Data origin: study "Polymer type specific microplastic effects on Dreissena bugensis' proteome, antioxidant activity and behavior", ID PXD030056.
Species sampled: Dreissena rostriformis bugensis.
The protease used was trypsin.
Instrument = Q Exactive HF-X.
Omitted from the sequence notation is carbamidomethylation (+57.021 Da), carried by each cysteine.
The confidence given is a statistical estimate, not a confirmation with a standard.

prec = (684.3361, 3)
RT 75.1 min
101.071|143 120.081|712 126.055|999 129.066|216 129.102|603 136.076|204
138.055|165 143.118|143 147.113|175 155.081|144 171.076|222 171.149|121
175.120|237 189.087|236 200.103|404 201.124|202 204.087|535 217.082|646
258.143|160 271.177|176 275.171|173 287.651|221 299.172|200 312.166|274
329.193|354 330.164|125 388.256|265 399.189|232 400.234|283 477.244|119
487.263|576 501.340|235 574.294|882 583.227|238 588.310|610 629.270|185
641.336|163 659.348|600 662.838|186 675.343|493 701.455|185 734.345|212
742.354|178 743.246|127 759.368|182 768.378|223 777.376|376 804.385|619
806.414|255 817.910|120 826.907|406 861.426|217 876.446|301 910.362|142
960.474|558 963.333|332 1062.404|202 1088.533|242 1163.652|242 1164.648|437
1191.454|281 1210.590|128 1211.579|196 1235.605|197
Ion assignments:
  101.071 imm Q
  120.081 imm F
  175.120 y1
  189.087 a2
  217.082 b2
  287.651 y5++
  330.164 b3
  399.189 b4-H2O
  477.244 y4
  574.294 y5
  675.343 y6
  759.368 y14-H2O++
  768.378 y14++
  804.385 y7
  817.910 y15++
  861.426 y16++
  960.474 y9
  1088.533 y10
  1235.605 y11
Hits:
1) TDLSVGS[Formyl]KFQGVETPSQSR, probability 85%
2) none of these, probability 15%
Calculated monoisotopic mass: 2049.9967 Da | Intensity explained: 33% | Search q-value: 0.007 | Source protein: Phosphatidylinositol-3,4,5-trisphosphate 3-phosphatase (DPMN_116362, A0A9D4KMZ4) | Neutral mass: 2049.986 Da | Residues whose order the peaks leave open: T1-D2, G6-K8, G11-V12, S16-S18